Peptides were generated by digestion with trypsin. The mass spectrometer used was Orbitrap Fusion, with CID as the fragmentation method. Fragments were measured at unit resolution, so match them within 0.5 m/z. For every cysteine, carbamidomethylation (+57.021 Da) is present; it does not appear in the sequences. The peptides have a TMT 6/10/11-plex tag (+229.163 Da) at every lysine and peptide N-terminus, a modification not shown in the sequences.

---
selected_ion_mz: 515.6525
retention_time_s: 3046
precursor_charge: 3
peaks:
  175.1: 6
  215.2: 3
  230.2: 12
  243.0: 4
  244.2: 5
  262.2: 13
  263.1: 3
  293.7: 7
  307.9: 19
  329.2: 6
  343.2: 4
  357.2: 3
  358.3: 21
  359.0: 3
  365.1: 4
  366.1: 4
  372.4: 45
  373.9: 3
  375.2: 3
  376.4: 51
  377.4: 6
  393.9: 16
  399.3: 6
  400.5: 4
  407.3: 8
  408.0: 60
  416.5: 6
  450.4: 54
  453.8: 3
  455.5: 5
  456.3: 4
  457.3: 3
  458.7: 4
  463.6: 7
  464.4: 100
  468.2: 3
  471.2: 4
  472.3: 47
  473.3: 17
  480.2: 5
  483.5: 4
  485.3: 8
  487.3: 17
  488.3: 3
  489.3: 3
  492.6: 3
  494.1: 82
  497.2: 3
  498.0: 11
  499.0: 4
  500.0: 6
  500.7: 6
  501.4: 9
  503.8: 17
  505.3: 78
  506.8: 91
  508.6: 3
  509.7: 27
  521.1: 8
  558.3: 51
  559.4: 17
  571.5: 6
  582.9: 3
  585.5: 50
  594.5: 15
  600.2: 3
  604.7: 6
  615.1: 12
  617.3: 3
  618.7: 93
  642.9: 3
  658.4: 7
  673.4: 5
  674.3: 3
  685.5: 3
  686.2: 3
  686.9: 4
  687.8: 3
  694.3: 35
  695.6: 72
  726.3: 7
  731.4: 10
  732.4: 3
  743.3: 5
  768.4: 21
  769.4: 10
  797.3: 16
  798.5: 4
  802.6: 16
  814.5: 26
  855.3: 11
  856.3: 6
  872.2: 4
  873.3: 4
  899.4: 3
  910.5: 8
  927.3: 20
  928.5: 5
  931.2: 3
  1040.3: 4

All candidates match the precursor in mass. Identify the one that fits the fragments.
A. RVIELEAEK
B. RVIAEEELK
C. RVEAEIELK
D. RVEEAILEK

Choose D, RVEEAILEK. Matches (b and y ions) = 7 for A, 11 for B, 16 for C and 19 for D.

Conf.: 99%
Peak assignments: b6++ 464.4 | y2+ 505.3 | b5++ 408.0 | y1+ 376.4 | b8++ 585.5 | b4++ 372.4 | parent-H2O+++ 509.7 | b5+ 814.5 | a1+ or y1-H2O+ 358.3 | b3++ 307.9 | y2-H2O+ 487.3 | y5+ 802.6 | b7++ 521.1 | b6-NH3+ 910.5 | y1+ isotope 377.4 | y2-H2O+ isotope 488.3